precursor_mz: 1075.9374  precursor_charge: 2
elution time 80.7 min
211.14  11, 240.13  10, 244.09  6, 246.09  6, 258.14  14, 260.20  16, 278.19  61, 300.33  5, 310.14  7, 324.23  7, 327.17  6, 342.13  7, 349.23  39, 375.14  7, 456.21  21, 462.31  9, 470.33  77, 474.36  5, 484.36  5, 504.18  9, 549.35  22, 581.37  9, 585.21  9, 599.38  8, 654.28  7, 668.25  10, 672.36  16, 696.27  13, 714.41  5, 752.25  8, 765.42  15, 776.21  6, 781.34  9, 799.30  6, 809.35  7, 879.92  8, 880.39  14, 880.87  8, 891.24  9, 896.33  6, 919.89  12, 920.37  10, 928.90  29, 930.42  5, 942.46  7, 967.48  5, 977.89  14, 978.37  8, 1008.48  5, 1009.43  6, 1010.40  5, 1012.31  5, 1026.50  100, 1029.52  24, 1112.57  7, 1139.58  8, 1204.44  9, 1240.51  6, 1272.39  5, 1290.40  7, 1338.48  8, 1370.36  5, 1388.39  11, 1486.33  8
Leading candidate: MDT(ph)PEDQDLPPC(cam)PEDIAK [fairly confident]
Formula: C86H136N21O37PS2
Calculated monoisotopic mass: 2149.8585 Da
Backbone bonds with an ion: 3 of 17
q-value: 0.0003
Taxon: Homo sapiens
Precursor neutral mass: 2149.860 Da
Order not fixed by the main ion series: M1-D8, P10-C12, P13-K18
Peak labels: 672.36 (y6), 1026.50 (y9 +PPC(cam)), 1139.58 (y10 +L), 1012.31 (b8), 1008.48 (y9-H2O), 799.30 (b7-H3PO4), 1204.44 (b10-H2O)

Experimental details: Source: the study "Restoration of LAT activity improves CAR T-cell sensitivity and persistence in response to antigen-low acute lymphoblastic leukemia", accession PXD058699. The material is from Homo sapiens. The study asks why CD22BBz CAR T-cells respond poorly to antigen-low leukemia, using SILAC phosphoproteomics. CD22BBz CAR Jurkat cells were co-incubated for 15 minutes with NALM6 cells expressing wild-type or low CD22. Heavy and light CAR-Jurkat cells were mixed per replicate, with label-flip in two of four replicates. SDS/TCEP lysis, SP3 digestion with Lys-C/trypsin, TiO2 then Fe-NTA phosphopeptide enrichment, high-pH C18 fractionation into 12 concatenated fractions; SILAC (light/medium/heavy) analysed on Q Exactive HF-X. Peptides were produced with trypsin as the protease. Measured on Q Exactive HF-X (HCD).